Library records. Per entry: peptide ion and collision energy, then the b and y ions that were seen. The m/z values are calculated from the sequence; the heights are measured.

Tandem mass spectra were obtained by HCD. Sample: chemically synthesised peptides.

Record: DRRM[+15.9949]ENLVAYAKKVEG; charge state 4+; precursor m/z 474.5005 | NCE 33
205.082,3 y(2)
214.622,2 b(3)++
272.135,1 b(2)
273.457,1 b(6)+++
280.674,2 y(5)++
288.140,1 b(4)++
304.150,2 y(3)
316.192,14 y(6)++
352.661,5 b(5)++
397.724,16 y(7)++
409.682,61 b(6)++
428.236,2 b(3)
432.245,18 y(4)
433.243,16 y(8)++
466.224,100 b(7)++
482.777,3 y(9)++
515.759,54 b(8)++
531.284,5 b(13)+++
539.319,2 y(10)++
551.277,75 b(9)++
560.340,19 y(5)
564.307,6 b(14)+++
596.340,1 y(11)++
607.321,2 b(15)+++
631.377,17 y(6)
632.809,17 b(10)++
668.327,5 b(11)++
732.375,4 b(12)++
794.441,5 y(7)
865.478,5 y(8)

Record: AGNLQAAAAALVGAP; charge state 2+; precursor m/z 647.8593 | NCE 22
116.071,100 y(1)
187.108,13 y(2)
244.129,17 y(3)
343.198,6 y(4)
356.193,8 b(4)
768.400,7 b(9)
952.521,33 b(11)
1051.589,30 b(12)
1052.610,15 y(12)
1108.611,28 b(13)
1179.648,42 b(14)

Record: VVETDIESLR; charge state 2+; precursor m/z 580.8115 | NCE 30
175.119,3 y(1)
199.144,37 b(2)
288.203,1 y(2)
309.184,1 y(5)++
328.187,5 b(3)
375.235,9 y(3)
417.222,1 y(7)++
429.234,1 b(4)
504.278,15 y(4)
531.277,1 y(9)++
544.261,1 b(5)
617.362,17 y(5)
732.389,17 y(6)
833.436,40 y(7)
962.479,100 y(8)
1061.547,9 y(9)

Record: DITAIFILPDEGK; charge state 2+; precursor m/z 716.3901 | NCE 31
147.113,4 y(1)
204.134,5 y(2)
229.118,23 b(2)
330.166,17 b(3)
333.177,11 y(3)
401.203,28 b(4)
448.204,5 y(4)
459.750,1 y(8)++
514.287,11 b(5)
545.257,100 y(5)
658.341,40 y(6)
661.356,6 b(6)
771.425,25 y(7)
774.440,3 b(7)
918.493,60 y(8)
1031.577,19 y(9)
1102.614,9 y(10)
1203.662,9 y(11)

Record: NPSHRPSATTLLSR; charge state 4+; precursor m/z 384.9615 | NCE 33
175.119,51 y(1)
188.121,2 y(3)++
212.103,10 b(2)
262.151,70 y(2)
375.235,100 y(3)
388.694,3 b(7)++
424.212,7 b(8)++
474.736,14 b(9)++
488.319,13 y(4)
525.260,6 b(10)++
592.295,3 b(5)
847.417,3 b(8)
1049.512,3 b(10)

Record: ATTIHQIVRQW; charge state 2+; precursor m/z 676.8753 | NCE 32
173.092,5 b(2)
205.097,8 y(1)
274.140,8 b(3)
333.156,4 y(2)
351.208,2 y(5)++
387.224,3 b(4)
415.238,1 y(6)++
483.767,69 y(7)++
489.257,25 y(3)
510.801,7 b(9)++
524.283,15 b(5)
540.309,8 y(8)++
574.830,13 b(10)++
588.325,29 y(4)
590.833,12 y(9)++
641.357,7 y(10)++
652.341,17 b(6)
701.409,49 y(5)
765.425,8 b(7)
829.468,90 y(6)
864.494,5 b(8)
966.527,100 y(7)
1020.595,4 b(9)
1079.611,11 y(8)
1180.659,7 y(9)

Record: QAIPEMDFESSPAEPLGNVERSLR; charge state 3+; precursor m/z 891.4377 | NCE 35
175.119,36 y(1)
288.203,4 y(2)
313.187,7 b(3)
375.235,9 y(3)
437.249,3 y(7)++
465.759,3 y(8)++
522.301,3 y(9)++
531.336,11 y(4)
570.828,68 y(10)++
635.349,7 y(11)++
719.394,57 y(13)++
762.910,32 y(14)++
806.426,76 y(15)++
870.947,42 y(16)++
944.482,100 y(17)++
1001.995,74 y(18)++
1067.515,56 y(19)++
1132.037,16 y(20)++
1140.648,13 y(10)
1180.563,33 y(21)++

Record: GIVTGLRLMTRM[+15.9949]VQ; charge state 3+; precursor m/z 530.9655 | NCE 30
147.076,9 y(1)
171.113,21 b(2)
270.181,7 b(3)
371.229,2 b(4)
525.781,1 y(8)++
582.323,3 y(9)++
610.834,35 y(10)++
650.329,2 y(5)
661.358,93 y(11)++
710.892,100 y(12)++